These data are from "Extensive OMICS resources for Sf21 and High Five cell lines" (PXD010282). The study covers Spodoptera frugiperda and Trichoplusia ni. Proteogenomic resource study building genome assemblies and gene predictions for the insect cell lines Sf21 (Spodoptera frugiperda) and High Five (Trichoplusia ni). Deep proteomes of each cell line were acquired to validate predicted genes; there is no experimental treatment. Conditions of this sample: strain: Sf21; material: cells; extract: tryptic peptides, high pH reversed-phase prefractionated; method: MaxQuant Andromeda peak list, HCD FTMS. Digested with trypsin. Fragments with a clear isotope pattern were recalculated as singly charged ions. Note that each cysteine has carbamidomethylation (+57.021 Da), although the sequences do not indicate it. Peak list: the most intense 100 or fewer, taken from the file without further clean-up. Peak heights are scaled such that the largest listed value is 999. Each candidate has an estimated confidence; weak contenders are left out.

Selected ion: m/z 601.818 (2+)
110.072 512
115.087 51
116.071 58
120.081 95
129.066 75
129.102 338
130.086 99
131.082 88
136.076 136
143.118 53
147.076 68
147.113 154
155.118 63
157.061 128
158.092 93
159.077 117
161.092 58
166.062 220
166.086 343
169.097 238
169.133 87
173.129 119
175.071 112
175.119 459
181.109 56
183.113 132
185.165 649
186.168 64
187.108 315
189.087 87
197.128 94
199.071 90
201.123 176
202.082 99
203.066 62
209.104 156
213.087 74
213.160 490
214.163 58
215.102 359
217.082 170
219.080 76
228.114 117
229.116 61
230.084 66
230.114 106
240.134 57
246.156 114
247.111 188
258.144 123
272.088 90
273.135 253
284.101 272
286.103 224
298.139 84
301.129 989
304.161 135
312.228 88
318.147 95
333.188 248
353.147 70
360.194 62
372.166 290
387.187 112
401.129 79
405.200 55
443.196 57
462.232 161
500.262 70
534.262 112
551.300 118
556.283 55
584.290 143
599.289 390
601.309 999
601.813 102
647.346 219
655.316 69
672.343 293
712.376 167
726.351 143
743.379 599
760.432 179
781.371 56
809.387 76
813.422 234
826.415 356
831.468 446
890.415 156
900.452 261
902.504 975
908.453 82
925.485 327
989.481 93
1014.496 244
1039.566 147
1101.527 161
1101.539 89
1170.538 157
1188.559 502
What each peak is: 175.119: y1 | 246.156: y2 | 333.188: y3 | 534.262: y5 | 647.346: y6 | 760.432: y7 | 831.468: y8 | 902.504: y9 | 1039.566: y10 | 301.129: b2 | 372.166: b3 | 556.283: b5 | 158.092: y1-NH3 | 273.135: a2 | 601.813: parent++ | 110.072: Imm-H | 136.076: Imm-Y
Sequence: YHAAILSNSAR (prob. 99%)
Calculated monoisotopic mass: 1201.6204 Da; Explained intensity: 28%; Bonds covered: 9 of 10; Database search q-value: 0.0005; Observed mass: 1201.621 Da; Residues whose order the peaks leave open: S7-N8